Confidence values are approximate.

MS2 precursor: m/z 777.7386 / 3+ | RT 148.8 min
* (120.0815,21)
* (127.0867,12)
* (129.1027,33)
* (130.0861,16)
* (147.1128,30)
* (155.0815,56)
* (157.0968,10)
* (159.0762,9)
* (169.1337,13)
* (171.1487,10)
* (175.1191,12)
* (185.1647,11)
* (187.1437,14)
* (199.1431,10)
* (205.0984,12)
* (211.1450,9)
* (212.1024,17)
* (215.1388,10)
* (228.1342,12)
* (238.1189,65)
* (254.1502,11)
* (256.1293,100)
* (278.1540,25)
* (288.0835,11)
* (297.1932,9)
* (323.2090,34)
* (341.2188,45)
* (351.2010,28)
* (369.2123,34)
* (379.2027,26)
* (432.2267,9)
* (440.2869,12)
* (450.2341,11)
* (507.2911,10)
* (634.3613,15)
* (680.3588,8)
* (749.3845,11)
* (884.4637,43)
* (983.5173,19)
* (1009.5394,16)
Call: PGTIVGVGTGSTASHFIDALATMK [probable]
PTMs: none; Calculated mass: 2330.1940 Da; Precursor error: -0.0 ppm; Bonds covered: 10 of 23; Source protein: Ribose-5-phosphate isomerase A (rpiA, B4F0Q0); Protein's organism: Proteus mirabilis; Observed mass: 2330.194 Da
Fragment matches:
120.08 → F immonium
127.09 → a2
129.10 → y1-H2O
130.09 → y1-NH3
147.11 → y1
155.08 → b2
157.10 → VG internal
159.08 → GT internal
187.14 → TI-CO internal
215.14 → TI internal
228.13 → a3
238.12 → b3-H2O
256.13 → b3
278.15 → y2
341.22 → a4
351.20 → b4-H2O
369.21 → b4
379.20 → y3
432.23 → y4-H2O
450.23 → y4
507.29 → b6-H2O
634.36 → y6
749.38 → y7
1009.54 → y9

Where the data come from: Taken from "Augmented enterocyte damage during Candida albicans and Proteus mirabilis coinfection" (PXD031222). Species listed for the study: Candida albicans and Proteus mirabilis HI4320. The proteins had been digested by trypsin. Instrument used: Q Exactive HF.